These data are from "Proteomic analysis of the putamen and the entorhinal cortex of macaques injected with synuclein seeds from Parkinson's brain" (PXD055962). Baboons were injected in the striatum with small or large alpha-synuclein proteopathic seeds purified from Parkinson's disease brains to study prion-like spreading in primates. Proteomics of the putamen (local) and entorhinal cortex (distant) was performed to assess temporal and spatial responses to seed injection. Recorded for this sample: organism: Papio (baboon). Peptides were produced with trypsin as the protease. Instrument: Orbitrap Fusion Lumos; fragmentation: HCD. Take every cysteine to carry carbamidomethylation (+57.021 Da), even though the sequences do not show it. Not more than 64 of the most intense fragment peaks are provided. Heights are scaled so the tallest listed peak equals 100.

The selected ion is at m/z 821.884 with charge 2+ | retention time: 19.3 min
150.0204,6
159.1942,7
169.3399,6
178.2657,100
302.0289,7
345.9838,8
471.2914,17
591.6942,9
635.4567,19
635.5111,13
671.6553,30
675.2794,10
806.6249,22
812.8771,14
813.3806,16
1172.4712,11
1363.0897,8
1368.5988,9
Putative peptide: ESTYQGHHTMPVQK (prob. 60%)
Observed mass: 1641.753 Da
Annotation:
y4: 471.2914
parent-18^2+: 812.8771
parent-17^2+: 813.3806
b10: 1172.4712
b12: 1368.5988